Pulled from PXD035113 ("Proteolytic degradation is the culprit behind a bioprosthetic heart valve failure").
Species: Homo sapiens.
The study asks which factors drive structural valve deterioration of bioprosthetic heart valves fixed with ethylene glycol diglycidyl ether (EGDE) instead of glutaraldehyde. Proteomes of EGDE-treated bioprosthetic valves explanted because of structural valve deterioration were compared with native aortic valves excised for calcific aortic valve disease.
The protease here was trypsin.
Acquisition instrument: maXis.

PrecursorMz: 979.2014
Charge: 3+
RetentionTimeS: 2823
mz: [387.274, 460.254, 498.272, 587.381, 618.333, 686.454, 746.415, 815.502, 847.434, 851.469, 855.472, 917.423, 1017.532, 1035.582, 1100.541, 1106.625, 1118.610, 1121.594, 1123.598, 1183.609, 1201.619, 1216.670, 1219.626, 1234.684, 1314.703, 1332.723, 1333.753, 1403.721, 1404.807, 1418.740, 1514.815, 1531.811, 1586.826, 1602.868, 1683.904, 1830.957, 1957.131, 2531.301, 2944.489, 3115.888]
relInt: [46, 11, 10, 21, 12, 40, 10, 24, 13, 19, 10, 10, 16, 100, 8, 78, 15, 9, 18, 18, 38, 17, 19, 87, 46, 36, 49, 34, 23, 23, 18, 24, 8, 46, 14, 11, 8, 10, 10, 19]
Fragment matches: 387.27 = y3 | 587.38 = y5 | 686.45 = y6 | 815.50 = y7 | 1035.58 = y9 | 1106.63 = y10 | 1234.68 = y11 | 1333.75 = y12 | 1404.81 = y13 | 460.25 = b5 | 618.33 = b7 | 847.43 = b9 | 1017.53 = b11 | 1219.63 = b13 | 1332.72 = b14 | 1531.81 = b16 | 1602.87 = b17 | 1216.67 = y11-H2O | 1586.83 = y15-NH3 | 1201.62 = b13-H2O | 1314.70 = b14-H2O | 1514.82 = b16-NH3 | 1683.90 = b18-H2O | 2531.30 = b26-H2O
Top hit: AIFGATGQTGLTTLAQAVQAGYEVTVLVR
Confidence in the match: very high
Other possibilities: none found
Modified residues: none | Theoretical neutral mass: 2934.5815 Da | Explained intensity: 77% | Source protein: Flavin reductase (NADPH) (BLVRB, P30043) | Measured neutral mass: 2934.582 Da | Order not shown by the fragments: A1-A5, T6-G7, Q8-T9, G10-L11, A15-Q16, G21-Y22, T25-V26, L27-R29